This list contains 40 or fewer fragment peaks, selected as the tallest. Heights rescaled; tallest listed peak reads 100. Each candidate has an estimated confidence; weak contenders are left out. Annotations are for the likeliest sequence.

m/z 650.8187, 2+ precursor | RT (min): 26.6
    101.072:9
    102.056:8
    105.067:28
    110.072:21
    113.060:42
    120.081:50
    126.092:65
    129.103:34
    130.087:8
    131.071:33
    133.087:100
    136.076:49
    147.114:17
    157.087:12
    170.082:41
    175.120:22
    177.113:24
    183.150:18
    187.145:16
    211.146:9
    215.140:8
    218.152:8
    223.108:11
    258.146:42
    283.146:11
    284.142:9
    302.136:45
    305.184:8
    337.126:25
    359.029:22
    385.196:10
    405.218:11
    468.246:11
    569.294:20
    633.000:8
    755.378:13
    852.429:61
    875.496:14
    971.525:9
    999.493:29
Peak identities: 147.114 is y1 +K; 218.152 is y2 +A; 305.184 is y3 +S; 468.246 is y4 +Y; 569.294 is y5 +T; 755.378 is y6 +W; 852.429 is y7 +P; 999.493 is y8 +F; 302.136 is b2 +SK(mal); 129.103 is y1-H2O; 130.087 is y1-NH3; 120.081 is immonium F; 136.076 is immonium Y
Peptide matches: {"SK(mal)FPWTYSAK": 0.99}
PTMs: malonylation on K2 | Molecular formula: C62H85N13O18 | Calculated mass: 1299.6136 Da | Precursor mass error: +7.1 ppm | Bond coverage: 8 of 9 | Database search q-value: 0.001 | Measured neutral mass: 1299.623 Da

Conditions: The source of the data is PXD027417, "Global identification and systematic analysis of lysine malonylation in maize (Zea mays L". The origin of the sample is Zea mays. The sample: strain: Qingnong-11; material: young leaves; time: four-leaf stage; setting: greenhouse, 25 °C; extract: anti-malonyllysine antibody enrichment of tryptic peptides. Proteins were proteolysed with trypsin. Acquisition details: instrument Q Exactive Plus, fragmentation HCD.